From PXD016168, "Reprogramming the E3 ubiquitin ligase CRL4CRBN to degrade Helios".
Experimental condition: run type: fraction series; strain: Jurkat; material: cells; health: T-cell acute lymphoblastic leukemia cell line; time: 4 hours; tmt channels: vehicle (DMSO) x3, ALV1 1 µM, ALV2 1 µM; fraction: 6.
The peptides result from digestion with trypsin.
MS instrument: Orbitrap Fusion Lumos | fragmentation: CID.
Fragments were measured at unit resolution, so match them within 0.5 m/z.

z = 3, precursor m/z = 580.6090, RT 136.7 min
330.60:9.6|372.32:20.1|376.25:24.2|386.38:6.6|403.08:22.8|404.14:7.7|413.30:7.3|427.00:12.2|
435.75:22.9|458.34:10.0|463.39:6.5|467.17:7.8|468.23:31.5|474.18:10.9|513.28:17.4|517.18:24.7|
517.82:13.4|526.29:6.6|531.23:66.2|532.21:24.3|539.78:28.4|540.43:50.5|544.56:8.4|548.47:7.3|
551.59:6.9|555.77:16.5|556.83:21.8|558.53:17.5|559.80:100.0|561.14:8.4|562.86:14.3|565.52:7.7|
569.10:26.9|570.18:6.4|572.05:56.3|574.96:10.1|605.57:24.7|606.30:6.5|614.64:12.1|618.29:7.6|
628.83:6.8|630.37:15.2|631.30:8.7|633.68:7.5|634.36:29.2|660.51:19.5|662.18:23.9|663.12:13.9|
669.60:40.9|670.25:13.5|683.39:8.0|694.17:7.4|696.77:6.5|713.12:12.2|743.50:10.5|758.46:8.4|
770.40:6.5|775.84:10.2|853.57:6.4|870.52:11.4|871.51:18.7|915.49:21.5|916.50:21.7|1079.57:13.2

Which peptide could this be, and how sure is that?
(+229.16)-VVMALGDYMGASC(+57.02)H
Reliability: 0.99
Close rivals: -

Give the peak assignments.
403.08 (y3+) | 474.18 (y4+) | 662.18 (y6+) | 413.30 (y7++) | 555.77 (y10++) | 630.37 (b4+) | 743.50 (b5+) | 915.49 (b7+) | 458.34 (b7++) | 539.78 (b8++) | 605.57 (b9++) | 669.60 (b11++) | 713.12 (b12++) | 660.51 (b11-H2O++) | 531.23 (y5+ or a3+)

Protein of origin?
Eukaryotic initiation factor 4A-I (EIF4A1, P60842), residues 119 to 132.

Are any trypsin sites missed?
Missed sites: 0.

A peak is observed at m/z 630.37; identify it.
m/z 630.37 is labelled b4+, which refers to the first 4 residues (VVMA), charge 1+.